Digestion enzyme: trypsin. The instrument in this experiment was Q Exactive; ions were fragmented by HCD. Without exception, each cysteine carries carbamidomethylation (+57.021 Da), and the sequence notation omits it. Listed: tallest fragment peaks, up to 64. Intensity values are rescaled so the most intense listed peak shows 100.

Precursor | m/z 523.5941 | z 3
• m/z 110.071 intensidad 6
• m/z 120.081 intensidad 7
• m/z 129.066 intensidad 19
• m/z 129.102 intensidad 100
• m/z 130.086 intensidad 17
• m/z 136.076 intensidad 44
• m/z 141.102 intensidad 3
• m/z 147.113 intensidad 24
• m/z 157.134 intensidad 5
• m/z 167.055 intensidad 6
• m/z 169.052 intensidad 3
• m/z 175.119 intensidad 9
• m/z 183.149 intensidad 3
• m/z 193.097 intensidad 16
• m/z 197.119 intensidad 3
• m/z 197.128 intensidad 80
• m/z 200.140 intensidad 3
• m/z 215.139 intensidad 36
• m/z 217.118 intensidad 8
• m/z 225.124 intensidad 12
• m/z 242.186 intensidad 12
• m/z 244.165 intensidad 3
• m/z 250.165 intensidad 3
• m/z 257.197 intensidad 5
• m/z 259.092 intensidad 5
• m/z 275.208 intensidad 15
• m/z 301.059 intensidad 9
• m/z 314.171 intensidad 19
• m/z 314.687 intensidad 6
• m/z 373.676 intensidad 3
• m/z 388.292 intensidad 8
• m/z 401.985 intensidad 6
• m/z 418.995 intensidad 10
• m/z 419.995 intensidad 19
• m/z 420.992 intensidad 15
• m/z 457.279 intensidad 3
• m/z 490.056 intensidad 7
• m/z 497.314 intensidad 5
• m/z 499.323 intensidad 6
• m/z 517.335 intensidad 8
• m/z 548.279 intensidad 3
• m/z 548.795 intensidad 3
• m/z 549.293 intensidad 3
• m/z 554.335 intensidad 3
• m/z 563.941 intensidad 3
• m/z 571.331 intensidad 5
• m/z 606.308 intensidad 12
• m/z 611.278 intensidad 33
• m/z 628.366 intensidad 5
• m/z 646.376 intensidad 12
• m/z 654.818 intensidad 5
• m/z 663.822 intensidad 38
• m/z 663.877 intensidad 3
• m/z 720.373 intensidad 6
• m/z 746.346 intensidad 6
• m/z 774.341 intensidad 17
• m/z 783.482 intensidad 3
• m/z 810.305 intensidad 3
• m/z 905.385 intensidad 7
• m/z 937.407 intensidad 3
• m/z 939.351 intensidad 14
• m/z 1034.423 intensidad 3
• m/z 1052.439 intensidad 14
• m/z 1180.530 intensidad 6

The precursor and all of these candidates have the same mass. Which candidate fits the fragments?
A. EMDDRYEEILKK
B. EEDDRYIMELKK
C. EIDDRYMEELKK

The answer is C, EIDDRYMEELKK.

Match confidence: 99%
Fragment assignments:
* 129.102 = y1-H2O
* 130.086 = y1-NH3
* 136.076 = Y immonium
* 147.113 = y1
* 215.139 = a2
* 225.124 = b2-H2O
* 242.186 = int LK
* 250.165 = y4-H2O++
* 257.197 = y2-H2O
* 259.092 = int EE
* 275.208 = y2
* 314.687 = y5-H2O++
* 388.292 = y3
* 499.323 = y4-H2O
* 517.335 = y4
* 548.795 = y8++
* 549.293 = y8++ isotope
* 606.308 = y9++
* 611.278 = b5-H2O
* 628.366 = y5-H2O
* 646.376 = y5
* 654.818 = y10-H2O++
* 663.822 = y10++
* 774.341 = b6-H2O
* 905.385 = b7-H2O
* 1034.423 = b8-H2O
* 1052.439 = b8